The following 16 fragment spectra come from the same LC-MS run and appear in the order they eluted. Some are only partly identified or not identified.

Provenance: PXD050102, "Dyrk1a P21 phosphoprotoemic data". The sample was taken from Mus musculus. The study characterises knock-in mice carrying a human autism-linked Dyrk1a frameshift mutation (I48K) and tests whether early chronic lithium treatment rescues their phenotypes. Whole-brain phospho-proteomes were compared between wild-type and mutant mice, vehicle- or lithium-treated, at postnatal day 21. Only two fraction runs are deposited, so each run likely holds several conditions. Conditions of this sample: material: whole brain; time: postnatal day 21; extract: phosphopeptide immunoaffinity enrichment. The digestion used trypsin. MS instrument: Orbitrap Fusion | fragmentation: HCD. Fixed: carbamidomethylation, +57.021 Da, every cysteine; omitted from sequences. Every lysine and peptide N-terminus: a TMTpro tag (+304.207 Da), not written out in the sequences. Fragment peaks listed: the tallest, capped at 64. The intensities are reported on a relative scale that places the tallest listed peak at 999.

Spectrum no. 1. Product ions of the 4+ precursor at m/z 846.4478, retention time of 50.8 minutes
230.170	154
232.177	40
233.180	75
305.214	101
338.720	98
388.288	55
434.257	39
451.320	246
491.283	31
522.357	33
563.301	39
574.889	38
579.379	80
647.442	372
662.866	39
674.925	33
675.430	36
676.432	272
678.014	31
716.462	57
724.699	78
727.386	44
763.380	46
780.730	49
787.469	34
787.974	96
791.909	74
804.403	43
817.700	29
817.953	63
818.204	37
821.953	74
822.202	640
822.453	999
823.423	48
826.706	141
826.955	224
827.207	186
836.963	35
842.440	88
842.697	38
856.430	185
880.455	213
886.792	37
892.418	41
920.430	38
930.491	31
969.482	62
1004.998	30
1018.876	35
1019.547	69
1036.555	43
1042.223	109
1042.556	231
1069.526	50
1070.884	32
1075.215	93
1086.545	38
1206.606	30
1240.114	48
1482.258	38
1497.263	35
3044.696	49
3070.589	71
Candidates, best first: {"ANGQENGHVKVNGDAS(+79.97)PAAAEPGAK as its M+1 isotope": 0.55, "ANGQENGHVKVN(+0.98)GDAS(+79.97)PAAAEPGAK": 0.25}
Deamidation and a 13C precursor both add about 1 Da.
Fragment ions, assuming the first:
m/z 451.320: y1 +K
m/z 522.357: y2 +A
m/z 579.379: y3 +G
m/z 676.432: y4 +P
m/z 338.720: y4^2+
m/z 822.453: b10^2+
m/z 787.469: y5-18
m/z 305.214: whole tag

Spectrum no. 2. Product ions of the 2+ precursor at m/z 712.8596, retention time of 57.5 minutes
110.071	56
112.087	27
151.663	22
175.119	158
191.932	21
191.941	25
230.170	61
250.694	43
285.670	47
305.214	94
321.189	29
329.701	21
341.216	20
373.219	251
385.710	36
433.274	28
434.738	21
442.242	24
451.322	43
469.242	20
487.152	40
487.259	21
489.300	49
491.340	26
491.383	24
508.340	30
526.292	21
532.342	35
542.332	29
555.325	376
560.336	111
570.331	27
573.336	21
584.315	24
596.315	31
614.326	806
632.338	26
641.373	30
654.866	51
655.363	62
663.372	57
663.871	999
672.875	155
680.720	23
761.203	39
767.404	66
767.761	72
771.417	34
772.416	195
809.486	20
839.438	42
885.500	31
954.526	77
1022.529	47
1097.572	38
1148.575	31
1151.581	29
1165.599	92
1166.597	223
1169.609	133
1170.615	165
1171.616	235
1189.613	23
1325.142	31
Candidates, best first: {"PSAPDLS(+79.97)PTR": 0.99}
Modifications: phosphorylation on S7; Calculated monoisotopic mass: 1423.7033 Da; Share of listed intensity explained: 43%; Bonds covered: 6 of 9
Fragment ions:
m/z 175.119: y1 +R
m/z 373.219: y3 +PT
m/z 489.300: b2 +PS
m/z 560.336: b3 +A
m/z 772.416: b5 +PD
m/z 885.500: b6 +L
m/z 442.242: y4-98
m/z 555.325: y5-98
m/z 767.404: y7-98
m/z 954.526: b7-98
m/z 532.342: a3
m/z 663.871: precursor-98^2+
m/z 112.087: imm. R-17
m/z 305.214: whole tag

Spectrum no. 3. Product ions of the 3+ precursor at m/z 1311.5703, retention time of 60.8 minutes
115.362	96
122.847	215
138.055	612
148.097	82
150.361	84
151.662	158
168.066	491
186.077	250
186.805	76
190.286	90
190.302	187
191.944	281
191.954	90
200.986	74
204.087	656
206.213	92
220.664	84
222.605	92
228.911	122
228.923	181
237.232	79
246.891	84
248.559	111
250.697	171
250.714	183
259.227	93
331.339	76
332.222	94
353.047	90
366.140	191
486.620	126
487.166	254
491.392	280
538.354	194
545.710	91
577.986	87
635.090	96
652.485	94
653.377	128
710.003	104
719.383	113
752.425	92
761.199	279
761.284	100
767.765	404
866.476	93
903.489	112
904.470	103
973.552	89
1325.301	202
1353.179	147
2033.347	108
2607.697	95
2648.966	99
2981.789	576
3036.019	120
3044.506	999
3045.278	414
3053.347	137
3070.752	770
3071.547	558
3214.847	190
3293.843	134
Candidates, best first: {"GYGHGQGSYSSYSNSYNS(+79.97)PGGGGGSDYSYDSK as its M+2 isotope": 0.15, "GYGHGQGS(+79.97)YSSYSNSYNSPGGGGGSDYSYDSK as its M+2 isotope": 0.05, "GYGHGQGSY(+79.97)SSYSNSYNSPGGGGGSDYSYDSK as its M+2 isotope": 0.05}
The doubt is over which residue is modified.
Fragment ions, assuming the first:
m/z 538.354: y2 +SK
m/z 653.377: y3 +D
m/z 903.489: y5 +SY
m/z 719.383: b4
m/z 904.470: b6 +GQ

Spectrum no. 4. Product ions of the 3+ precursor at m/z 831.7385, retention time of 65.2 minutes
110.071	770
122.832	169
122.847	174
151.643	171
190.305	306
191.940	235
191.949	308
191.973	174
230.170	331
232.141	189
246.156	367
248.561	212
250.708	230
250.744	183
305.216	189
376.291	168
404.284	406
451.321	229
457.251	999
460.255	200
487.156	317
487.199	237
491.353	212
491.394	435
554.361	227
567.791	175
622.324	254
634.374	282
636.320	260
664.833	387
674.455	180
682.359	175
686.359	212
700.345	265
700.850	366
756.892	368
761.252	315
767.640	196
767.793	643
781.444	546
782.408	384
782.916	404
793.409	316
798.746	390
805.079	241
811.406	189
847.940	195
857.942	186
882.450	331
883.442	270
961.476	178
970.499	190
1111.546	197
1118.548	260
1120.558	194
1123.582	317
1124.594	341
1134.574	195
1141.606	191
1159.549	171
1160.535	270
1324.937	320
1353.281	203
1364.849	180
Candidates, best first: {"ESLFHSEHGALAQ(+0.98)VGS(+79.97)PGAGR as its M+1 isotope": 0.90}
Modifications: deamidation on Q13 and phosphorylation on S16; Calculated monoisotopic mass: 2491.1818 Da; Share of listed intensity explained: 38%; Bonds covered: 10 of 20; Protein's organism: Mus musculus
Fragment ions:
m/z 232.141: y2 +GR
m/z 457.251: y5 +PGA
m/z 634.374: b3 +ESL
m/z 781.444: b4 +F
m/z 1134.574: b7 +HSE
m/z 567.791: b7^2+
m/z 636.320: b8^2+ +H
m/z 664.833: b9^2+ +G
m/z 700.345: b10^2+ +A
m/z 756.892: b11^2+ +L
m/z 1159.549: b20^2+
m/z 682.359: y8-98
m/z 811.406: y9-98
m/z 882.450: y10-98
m/z 1123.582: y13-98
m/z 798.746: precursor-98^3+
m/z 110.071: imm. H
m/z 305.216: whole tag
m/z 700.850: b10^2+ 13C
m/z 1124.594: y13-98 13C

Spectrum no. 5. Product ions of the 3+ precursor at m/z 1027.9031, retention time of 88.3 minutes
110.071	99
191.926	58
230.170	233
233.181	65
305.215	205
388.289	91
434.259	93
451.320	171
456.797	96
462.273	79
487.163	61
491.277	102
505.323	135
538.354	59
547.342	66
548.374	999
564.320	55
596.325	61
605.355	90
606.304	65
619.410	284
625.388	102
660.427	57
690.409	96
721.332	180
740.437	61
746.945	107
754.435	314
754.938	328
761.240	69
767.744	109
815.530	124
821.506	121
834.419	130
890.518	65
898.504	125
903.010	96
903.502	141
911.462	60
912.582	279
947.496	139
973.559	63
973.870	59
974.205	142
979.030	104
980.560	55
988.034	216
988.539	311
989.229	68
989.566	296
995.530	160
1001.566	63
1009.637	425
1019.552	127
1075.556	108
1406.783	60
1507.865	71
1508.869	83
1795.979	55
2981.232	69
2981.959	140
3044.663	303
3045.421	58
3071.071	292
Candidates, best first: {"ADDDIIQKPAETS(+79.97)PPPVAPK": 0.90, "ADDDIIQKPAET(+79.97)SPPPVAPK": 0.10}
The doubt is over which residue is modified.
Modifications: phosphorylation on S13; Calculated monoisotopic mass: 3080.6617 Da; Share of listed intensity explained: 54%; Bonds covered: 14 of 19; Protein's organism: Mus musculus
Fragment ions, assuming the first:
m/z 451.320: y1 +K
m/z 548.374: y2 +P
m/z 619.410: y3 +A
m/z 815.530: y5 +PV
m/z 912.582: y6 +P
m/z 456.797: y6^2+
m/z 1009.637: y7 +P
m/z 505.323: y7^2+
m/z 491.277: b2 +AD
m/z 606.304: b3 +D
m/z 721.332: b4 +D
m/z 834.419: b5 +I
m/z 947.496: b6 +I
m/z 1075.556: b7 +Q
m/z 1507.865: b8 +K
m/z 754.435: b8^2+
m/z 903.010: b11^2+ +PAE
m/z 988.034: b13-98^2+
m/z 462.273: int. PPPVA
m/z 305.215: whole tag
m/z 754.938: b8^2+ 13C
m/z 988.539: b13-98^2+ 13C
m/z 1508.869: b8 13C

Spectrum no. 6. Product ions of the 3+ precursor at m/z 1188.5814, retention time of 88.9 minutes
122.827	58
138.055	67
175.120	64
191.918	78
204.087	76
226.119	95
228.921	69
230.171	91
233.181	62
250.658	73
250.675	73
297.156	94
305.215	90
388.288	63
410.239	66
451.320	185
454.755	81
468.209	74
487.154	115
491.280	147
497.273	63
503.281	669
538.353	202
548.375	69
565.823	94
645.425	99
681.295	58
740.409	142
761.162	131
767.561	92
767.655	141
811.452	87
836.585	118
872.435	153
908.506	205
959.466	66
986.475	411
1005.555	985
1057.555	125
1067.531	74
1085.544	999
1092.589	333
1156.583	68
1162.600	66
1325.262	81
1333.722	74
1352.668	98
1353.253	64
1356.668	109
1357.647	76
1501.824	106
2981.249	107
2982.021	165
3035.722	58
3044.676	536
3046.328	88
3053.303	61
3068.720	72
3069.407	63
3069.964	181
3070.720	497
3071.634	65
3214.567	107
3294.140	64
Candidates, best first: {"TSTYDNVPTS(+79.97)PQSQGNPAGALSPPASDSK as its M+1 isotope": 0.65, "TSTYDNVPT(+79.97)SPQSQGNPAGALSPPASDSK as its M+1 isotope": 0.10, "TSTYDNVPTSPQS(+79.97)QGNPAGALSPPASDSK as its M+1 isotope": 0.05}
The doubt is over which residue is modified.
Fragment ions, assuming the first:
m/z 451.320: y1 +K
m/z 538.353: y2 +S
m/z 740.409: y4 +SD
m/z 811.452: y5 +A
m/z 908.506: y6 +P
m/z 454.755: y6^2+
m/z 1005.555: y7 +P
m/z 503.281: y7^2+
m/z 1092.589: y8 +S
m/z 1333.722: y11 +GAL
m/z 1501.824: y13 +PA
m/z 872.435: b5
m/z 986.475: b6 +N
m/z 1085.544: b7 +V
m/z 1067.531: b7-18
m/z 1352.668: b10-98
m/z 1057.555: a7
m/z 226.119: int. PQ
m/z 297.156: int. PAGA
m/z 410.239: int. PAGAL
m/z 468.209: int. PPASD
m/z 497.273: int. PAGALS
m/z 305.215: whole tag

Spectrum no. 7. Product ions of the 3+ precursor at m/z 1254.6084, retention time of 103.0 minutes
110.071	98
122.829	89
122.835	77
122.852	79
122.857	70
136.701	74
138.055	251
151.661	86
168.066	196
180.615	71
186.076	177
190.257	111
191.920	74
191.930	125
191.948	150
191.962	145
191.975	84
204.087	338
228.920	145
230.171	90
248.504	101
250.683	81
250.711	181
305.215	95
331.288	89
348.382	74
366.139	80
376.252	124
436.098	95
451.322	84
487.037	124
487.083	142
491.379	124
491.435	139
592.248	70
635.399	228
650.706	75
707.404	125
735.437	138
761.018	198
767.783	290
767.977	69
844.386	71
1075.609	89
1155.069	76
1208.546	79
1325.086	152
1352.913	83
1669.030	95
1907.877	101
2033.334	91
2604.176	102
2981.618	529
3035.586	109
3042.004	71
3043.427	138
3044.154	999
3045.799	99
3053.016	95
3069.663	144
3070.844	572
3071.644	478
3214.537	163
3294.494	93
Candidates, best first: {"APYAPGTLPDS(+79.97)PPDSGSEAYSPQQVNDPHLLR as its M+1 isotope": 0.30, "APYAPGTLPDSPPDSGSEAYS(+79.97)PQQVNDPHLLR as its M+1 isotope": 0.10, "APYAPGTLPDSPPDSGSEAY(+79.97)SPQQVNDPHLLR as its M+1 isotope": 0.10}
The doubt is over which residue is modified.
Fragment ions, assuming the first:
m/z 635.399: y5
m/z 376.252: b1 +A
m/z 707.404: b4 +PYA
m/z 1075.609: b8
m/z 1907.877: b16
m/z 110.071: imm. H
m/z 305.215: whole tag

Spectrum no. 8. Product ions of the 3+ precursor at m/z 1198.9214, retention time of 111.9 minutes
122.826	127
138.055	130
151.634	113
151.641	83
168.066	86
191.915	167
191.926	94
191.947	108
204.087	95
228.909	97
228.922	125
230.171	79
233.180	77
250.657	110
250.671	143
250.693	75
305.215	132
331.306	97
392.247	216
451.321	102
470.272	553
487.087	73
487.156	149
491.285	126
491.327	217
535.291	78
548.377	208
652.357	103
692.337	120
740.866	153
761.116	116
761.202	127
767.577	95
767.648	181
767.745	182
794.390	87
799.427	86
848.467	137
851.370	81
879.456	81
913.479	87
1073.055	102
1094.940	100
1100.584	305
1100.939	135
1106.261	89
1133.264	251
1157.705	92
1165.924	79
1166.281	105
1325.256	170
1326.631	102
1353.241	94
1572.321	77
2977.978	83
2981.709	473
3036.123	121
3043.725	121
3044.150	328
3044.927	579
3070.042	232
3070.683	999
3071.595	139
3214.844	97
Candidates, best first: {"SPGAFDM(+15.99)SGVGGSLAESVGSPPPAATPTPT(+79.97)PPTR as its M+1 isotope": 0.30, "SPGAFDM(+15.99)SGVGGSLAESVGSPPPAATPT(+79.97)PTPPTR as its M+1 isotope": 0.20}
The doubt is over which residue is modified.
Fragment ions, assuming the first:
m/z 470.272: y4
m/z 692.337: y13^2+
m/z 740.866: y14^2+ +P
m/z 392.247: b1 +S
m/z 879.456: b6
m/z 1326.631: b11
m/z 848.467: y8-98
m/z 1165.924: precursor-98^3+
m/z 305.215: whole tag

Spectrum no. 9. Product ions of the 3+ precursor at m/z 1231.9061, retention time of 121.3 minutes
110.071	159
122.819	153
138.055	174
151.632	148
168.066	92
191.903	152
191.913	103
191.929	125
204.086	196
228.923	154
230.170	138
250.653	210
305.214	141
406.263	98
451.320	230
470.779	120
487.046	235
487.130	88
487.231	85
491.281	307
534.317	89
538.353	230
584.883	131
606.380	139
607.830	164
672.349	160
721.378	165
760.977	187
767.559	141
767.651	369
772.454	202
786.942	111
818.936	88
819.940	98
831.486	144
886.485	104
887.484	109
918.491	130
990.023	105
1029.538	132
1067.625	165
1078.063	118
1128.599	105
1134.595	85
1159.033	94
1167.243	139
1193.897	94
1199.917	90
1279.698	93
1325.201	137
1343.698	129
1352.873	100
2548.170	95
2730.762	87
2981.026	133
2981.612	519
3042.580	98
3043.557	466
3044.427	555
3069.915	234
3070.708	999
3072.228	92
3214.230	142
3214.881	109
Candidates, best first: {"TSLPQHVM(+15.99)EPPVGAAAAGTS(+79.97)GS(+79.97)S(+79.97)LDSFSK": 0.30, "TSLPQHVM(+15.99)EPPVGAAAAGT(+79.97)S(+79.97)GSS(+79.97)LDSFSK": 0.20, "TSLPQHVM(+15.99)EPPVGAAAAGT(+79.97)S(+79.97)GS(+79.97)SLDSFSK": 0.20, "TSLPQHVM(+15.99)EPPVGAAAAGT(+79.97)SGS(+79.97)S(+79.97)LDSFSK": 0.15}
The doubt is over which residue is modified.
Protein's organism: Mus musculus
Fragment ions, assuming the first:
m/z 451.320: y1 +K
m/z 538.353: y2 +S
m/z 772.454: y4 +SF
m/z 887.484: y5 +D
m/z 406.263: b1 +T
m/z 606.380: b3 +SL
m/z 831.486: b5 +PQ
m/z 1067.625: b7 +HV
m/z 534.317: b7^2+
m/z 607.830: b8^2+ +M(+15.99)
m/z 1343.698: b9 +E
m/z 672.349: b9^2+
m/z 818.936: b12^2+ +PPV
m/z 918.491: b15^2+ +GAA
m/z 1279.698: b9-64
m/z 110.071: imm. H
m/z 305.214: whole tag

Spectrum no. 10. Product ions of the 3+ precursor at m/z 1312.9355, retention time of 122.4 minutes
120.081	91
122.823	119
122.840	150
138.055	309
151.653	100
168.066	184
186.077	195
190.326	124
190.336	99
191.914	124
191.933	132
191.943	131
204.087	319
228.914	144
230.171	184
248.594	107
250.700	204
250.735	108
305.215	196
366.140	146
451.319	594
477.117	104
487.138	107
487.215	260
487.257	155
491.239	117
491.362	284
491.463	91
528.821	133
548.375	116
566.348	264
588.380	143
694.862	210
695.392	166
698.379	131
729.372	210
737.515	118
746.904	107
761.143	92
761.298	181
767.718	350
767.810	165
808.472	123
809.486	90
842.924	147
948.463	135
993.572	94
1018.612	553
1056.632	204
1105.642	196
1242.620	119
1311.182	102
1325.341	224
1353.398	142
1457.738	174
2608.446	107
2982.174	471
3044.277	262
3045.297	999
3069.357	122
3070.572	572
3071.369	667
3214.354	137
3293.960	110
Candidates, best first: {"KGFN(+0.98)GCDS(+79.97)PEPDGEDS(+79.97)LEQSPLLEDK": 0.90}
Modifications: deamidation on N4, phosphorylation on S8 and phosphorylation on S16; Calculated monoisotopic mass: 3935.7883 Da; Share of listed intensity explained: 34%; Bonds covered: 9 of 25; Protein's organism: Mus musculus
Fragment ions:
m/z 451.319: y1 +K
m/z 566.348: y2 +D
m/z 695.392: y3 +E
m/z 808.472: y4 +L
m/z 1018.612: y6 +PL
m/z 1105.642: y7 +S
m/z 737.515: b1 +K
m/z 1056.632: b4 +GFN(+0.98)
m/z 528.821: b4^2+
m/z 694.862: b7^2+ +GCD
m/z 3045.297: y24-98
m/z 1457.738: b8-98
m/z 729.372: b8-98^2+
m/z 948.463: b12-98^2+
m/z 120.081: imm. F
m/z 305.215: whole tag

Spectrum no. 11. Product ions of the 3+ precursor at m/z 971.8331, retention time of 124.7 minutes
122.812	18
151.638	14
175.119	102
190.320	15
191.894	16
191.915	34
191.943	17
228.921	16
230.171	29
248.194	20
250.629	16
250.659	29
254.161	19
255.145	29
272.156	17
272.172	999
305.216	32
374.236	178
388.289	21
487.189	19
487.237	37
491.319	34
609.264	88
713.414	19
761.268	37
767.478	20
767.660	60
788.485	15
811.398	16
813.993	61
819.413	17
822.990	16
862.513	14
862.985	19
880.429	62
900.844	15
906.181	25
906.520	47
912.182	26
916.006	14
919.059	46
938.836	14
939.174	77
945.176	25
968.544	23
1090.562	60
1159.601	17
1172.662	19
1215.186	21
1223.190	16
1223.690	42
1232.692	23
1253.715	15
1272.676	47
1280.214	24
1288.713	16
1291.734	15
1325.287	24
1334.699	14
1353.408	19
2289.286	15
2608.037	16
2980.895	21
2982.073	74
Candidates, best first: {"S(+79.97)PLELGEKLS(+79.97)PLPGGPGAGDPR as its M+1 isotope": 0.90}
Modifications: phosphorylation on S1 and phosphorylation on S10; Calculated monoisotopic mass: 2911.4743 Da; Share of listed intensity explained: 50%; Bonds covered: 5 of 21; Protein's organism: Mus musculus
Fragment ions:
m/z 175.119: y1 +R
m/z 272.172: y2 +P
m/z 880.429: y10
m/z 1090.562: y12 +PL
m/z 811.398: b4
m/z 254.161: y2-18
m/z 255.145: y2-17
m/z 1272.676: y14-98
m/z 713.414: b4-98
m/z 862.985: b10-98^2+
m/z 938.836: precursor-98^3+
m/z 305.216: whole tag
m/z 939.174: precursor-98^3+ 13C

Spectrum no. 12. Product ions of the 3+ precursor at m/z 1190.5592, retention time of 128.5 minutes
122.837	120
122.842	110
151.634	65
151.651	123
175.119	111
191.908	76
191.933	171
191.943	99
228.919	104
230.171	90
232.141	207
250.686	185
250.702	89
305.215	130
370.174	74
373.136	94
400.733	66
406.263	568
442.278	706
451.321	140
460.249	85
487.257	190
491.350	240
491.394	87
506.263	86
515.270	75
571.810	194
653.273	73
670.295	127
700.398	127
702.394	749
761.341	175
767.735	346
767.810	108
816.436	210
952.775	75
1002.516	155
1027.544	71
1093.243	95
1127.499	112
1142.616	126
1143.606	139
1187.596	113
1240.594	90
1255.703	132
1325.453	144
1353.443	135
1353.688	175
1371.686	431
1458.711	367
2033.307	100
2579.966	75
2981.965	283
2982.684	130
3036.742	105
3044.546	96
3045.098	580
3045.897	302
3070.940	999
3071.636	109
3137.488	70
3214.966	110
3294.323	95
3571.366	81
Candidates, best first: {"TPS(+79.97)QQSNILDN(+0.98)GQEDVSPSGQWNPYPLGR": 0.30, "TPSQQS(+79.97)NILDNGQEDVSPSGQWNPYPLGR as its M+1 isotope": 0.30, "TPS(+79.97)QQSNILDNGQEDVSPSGQWNPYPLGR as its M+1 isotope": 0.25}
Protein's organism: Mus musculus
Fragment ions, assuming the first:
m/z 175.119: y1 +R
m/z 232.141: y2 +G
m/z 442.278: y4 +PL
m/z 702.394: y6 +PY
m/z 816.436: y7 +N
m/z 1002.516: y8 +W
m/z 1187.596: y10 +GQ
m/z 1371.686: y12 +PS
m/z 1458.711: y13 +S
m/z 406.263: b1 +T
m/z 1127.499: b7
m/z 1240.594: b8 +I
m/z 700.398: b4-98
m/z 1142.616: b8-98
m/z 1255.703: b9-98
m/z 370.174: int. PSGQ
m/z 373.136: int. QED
m/z 670.295: int. PSGQWN
m/z 305.215: whole tag

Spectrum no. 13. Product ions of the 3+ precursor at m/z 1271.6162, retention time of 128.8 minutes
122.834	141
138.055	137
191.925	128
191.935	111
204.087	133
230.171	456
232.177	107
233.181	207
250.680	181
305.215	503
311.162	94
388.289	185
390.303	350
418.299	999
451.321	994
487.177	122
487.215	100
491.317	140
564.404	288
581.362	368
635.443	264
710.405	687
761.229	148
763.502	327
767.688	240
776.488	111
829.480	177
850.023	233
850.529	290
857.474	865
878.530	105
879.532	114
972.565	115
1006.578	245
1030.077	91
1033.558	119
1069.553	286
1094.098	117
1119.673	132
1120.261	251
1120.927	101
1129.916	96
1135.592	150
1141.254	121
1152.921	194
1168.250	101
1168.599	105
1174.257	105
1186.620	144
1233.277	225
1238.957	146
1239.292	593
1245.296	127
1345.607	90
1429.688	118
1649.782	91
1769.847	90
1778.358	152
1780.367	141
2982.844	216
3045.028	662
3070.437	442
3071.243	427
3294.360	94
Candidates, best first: {"IYQ(+0.98)FPDCDS(+79.97)DEDEDFKLQDQALK": 0.90}
Modifications: deamidation on Q3 and phosphorylation on S9; Calculated monoisotopic mass: 3811.7998 Da; Share of listed intensity explained: 54%; Bonds covered: 15 of 22; Protein's organism: Mus musculus
Fragment ions:
m/z 451.321: y1 +K
m/z 564.404: y2 +L
m/z 635.443: y3 +A
m/z 763.502: y4 +Q
m/z 878.530: y5 +D
m/z 1006.578: y6 +Q
m/z 1119.673: y7 +L
m/z 776.488: y8^2+ +K
m/z 850.023: y9^2+ +F
m/z 1094.098: y13^2+
m/z 418.299: b1 +I
m/z 581.362: b2 +Y
m/z 710.405: b3 +Q(+0.98)
m/z 857.474: b4 +F
m/z 1069.553: b6 +PD
m/z 1429.688: y19-98^2+
m/z 390.303: a1
m/z 829.480: a4
m/z 1238.957: precursor-98^3+
m/z 305.215: whole tag
m/z 850.529: y9^2+ 13C
m/z 879.532: y5 13C
m/z 1239.292: precursor-98^3+ 13C

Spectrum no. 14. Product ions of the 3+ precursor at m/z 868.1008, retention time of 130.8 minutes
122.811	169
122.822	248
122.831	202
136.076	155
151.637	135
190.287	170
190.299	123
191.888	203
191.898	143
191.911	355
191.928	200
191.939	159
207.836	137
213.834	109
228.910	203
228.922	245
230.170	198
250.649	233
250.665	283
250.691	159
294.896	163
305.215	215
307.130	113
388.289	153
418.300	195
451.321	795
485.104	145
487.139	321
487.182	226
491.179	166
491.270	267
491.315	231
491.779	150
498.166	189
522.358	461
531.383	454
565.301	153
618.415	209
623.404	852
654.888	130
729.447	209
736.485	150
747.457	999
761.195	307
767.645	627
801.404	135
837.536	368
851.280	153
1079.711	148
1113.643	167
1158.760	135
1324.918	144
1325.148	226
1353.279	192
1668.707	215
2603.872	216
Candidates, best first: {"LISESS(+79.97)PM(+15.99)NEFETLTAK as its M+1 isotope": 0.50, "LISES(+79.97)SPM(+15.99)N(+0.98)EFETLTAK": 0.40, "LISES(+79.97)SPM(+15.99)NEFETLTAK as its M+1 isotope": 0.10}
Protein's organism: Mus musculus
Fragment ions, assuming the first:
m/z 451.321: y1 +K
m/z 522.358: y2 +A
m/z 623.404: y3 +T
m/z 736.485: y4 +L
m/z 837.536: y5 +T
m/z 1113.643: y7 +FE
m/z 418.300: b1 +L
m/z 531.383: b2 +I
m/z 618.415: b3 +S
m/z 747.457: b4 +E
m/z 729.447: b4-18
m/z 305.215: whole tag

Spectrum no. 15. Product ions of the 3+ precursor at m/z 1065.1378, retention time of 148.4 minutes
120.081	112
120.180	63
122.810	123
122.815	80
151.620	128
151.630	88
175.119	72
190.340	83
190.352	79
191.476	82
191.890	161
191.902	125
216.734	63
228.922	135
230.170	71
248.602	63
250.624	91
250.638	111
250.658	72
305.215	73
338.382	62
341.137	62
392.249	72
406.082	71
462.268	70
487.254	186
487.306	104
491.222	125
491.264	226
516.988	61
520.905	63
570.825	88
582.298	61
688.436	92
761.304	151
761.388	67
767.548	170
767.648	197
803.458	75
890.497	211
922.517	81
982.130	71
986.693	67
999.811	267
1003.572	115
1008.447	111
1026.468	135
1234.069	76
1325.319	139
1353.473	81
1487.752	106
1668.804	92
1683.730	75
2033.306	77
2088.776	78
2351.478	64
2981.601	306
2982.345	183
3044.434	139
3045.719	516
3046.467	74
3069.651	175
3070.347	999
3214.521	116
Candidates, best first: {"SS(+79.97)S(+79.97)PSDSDTSGFSSGSDHLSDLISSLR as its M+1 isotope": 0.35, "SSS(+79.97)PSDS(+79.97)DTSGFSSGSDHLSDLISSLR as its M+1 isotope": 0.10, "SSS(+79.97)PS(+79.97)DSDTSGFSSGSDHLSDLISSLR as its M+1 isotope": 0.10}
The doubt is over which residue is modified.
Fragment ions, assuming the first:
m/z 175.119: y1 +R
m/z 462.268: y4 +SSL
m/z 688.436: y6 +LI
m/z 803.458: y7 +D
m/z 890.497: y8 +S
m/z 1003.572: y9 +L
m/z 570.825: y10^2+ +H
m/z 1234.069: y24^2+
m/z 392.249: b1 +S
m/z 120.081: imm. F
m/z 305.215: whole tag

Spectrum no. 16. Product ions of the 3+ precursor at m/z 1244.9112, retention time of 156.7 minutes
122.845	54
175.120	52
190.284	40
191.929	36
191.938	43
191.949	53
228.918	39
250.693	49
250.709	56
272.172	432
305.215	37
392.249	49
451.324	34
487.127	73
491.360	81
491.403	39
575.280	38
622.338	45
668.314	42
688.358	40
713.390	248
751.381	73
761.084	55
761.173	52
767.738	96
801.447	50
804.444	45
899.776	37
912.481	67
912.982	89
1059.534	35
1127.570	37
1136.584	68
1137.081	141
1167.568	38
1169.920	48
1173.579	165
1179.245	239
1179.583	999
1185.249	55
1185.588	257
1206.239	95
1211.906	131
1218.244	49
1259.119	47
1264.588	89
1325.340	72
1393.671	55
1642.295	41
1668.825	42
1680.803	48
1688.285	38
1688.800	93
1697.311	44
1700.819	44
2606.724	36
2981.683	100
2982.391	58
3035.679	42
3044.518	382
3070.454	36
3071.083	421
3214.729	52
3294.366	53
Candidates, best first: {"STEES(+79.97)LSEDAFTESELS(+79.97)PIREELLSSEPR as its M+1 isotope": 0.65, "STEESLS(+79.97)EDAFTESELS(+79.97)PIREELLSSEPR as its M+1 isotope": 0.25}
The doubt is over which residue is modified.
Protein's organism: Mus musculus
Fragment ions, assuming the first:
m/z 175.120: y1 +R
m/z 272.172: y2 +P
m/z 575.280: y5 +SSE
m/z 688.358: y6 +L
m/z 801.447: y7 +L
m/z 1059.534: y9 +EE
m/z 713.390: y12^2+ +PIR
m/z 392.249: b1 +S
m/z 622.338: b3 +TE
m/z 751.381: b4 +E
m/z 912.481: y8-18
m/z 804.444: y14-98^2+
m/z 1136.584: y20-98^2+
m/z 1264.588: b9-98
m/z 1211.906: precursor-98^3+
m/z 305.215: whole tag
m/z 1137.081: y20-98^2+ 13C